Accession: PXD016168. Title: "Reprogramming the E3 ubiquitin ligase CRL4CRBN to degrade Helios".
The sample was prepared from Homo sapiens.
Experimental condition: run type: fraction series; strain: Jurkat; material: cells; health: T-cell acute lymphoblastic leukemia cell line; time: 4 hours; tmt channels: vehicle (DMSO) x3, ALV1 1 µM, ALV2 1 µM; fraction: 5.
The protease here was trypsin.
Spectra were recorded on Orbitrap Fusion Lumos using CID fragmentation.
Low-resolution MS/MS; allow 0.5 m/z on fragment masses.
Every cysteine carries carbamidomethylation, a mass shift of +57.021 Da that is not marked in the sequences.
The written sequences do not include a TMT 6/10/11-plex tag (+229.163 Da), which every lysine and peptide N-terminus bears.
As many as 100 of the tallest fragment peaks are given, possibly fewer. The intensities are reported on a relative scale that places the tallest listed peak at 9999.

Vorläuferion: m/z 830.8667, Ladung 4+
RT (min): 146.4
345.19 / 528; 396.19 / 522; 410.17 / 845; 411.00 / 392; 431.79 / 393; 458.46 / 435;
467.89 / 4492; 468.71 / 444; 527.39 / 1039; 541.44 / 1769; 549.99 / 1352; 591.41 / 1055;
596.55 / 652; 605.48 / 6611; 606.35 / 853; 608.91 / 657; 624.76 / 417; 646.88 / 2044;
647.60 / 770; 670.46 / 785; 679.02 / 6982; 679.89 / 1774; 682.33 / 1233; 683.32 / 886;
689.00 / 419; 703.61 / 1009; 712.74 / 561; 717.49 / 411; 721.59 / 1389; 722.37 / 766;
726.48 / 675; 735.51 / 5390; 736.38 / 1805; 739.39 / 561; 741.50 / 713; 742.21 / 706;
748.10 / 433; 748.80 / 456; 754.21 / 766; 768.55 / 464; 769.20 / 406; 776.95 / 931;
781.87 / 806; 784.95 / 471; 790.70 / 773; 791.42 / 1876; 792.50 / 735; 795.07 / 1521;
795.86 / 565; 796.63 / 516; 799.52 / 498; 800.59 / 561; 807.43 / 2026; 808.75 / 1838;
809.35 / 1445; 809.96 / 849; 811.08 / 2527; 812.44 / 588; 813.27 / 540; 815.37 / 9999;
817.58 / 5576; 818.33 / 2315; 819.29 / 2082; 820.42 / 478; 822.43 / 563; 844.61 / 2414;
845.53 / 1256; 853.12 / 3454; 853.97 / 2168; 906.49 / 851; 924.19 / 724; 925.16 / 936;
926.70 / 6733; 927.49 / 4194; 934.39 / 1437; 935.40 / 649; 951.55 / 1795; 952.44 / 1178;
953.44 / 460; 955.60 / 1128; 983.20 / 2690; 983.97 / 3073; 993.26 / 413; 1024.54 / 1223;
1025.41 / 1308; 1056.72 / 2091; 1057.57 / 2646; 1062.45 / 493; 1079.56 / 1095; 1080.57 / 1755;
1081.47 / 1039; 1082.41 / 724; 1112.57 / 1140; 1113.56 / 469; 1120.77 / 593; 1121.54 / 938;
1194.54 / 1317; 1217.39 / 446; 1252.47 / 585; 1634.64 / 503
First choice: YCEHDFQM[Oxidation]LFAPCCHQCGEFIIGR
Conf.: very strong, 99%
Mods: oxidation on M8 | Formula: C141[13C]4H211N38[15N]O41S5 | Monoisotopic mass: 3319.4333 Da | Precursor error: +1.3 ppm | Explained intensity: 44% | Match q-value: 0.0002 | Residues the ladder does not order: Y1-E3, G18-E19, I22-R24
Fragment ions: 345.19 y3, 410.17 b4++, 458.46 y4, 467.89 b5++, 541.44 b6++, 605.48 y5, 606.35 y5 13C, 608.91 y10++, 679.02 b8++, 682.33 b3, 689.00 y11++, 717.49 y6-NH3, 735.51 b9++, 769.20 y12++, 791.42 y7, 792.50 y7 13C, 817.58 y13++, 844.61 b11++ or y14-NH3++, 853.12 y14++, 906.49 a5 or b19+++, 926.70 y15++, 934.39 b5, 935.40 b5 13C, 951.55 y8, 952.44 y8 13C, 983.20 y16++, 1056.72 y17++, 1062.45 y9-NH3, 1079.56 y9, 1120.77 y18++, 1121.54 b15++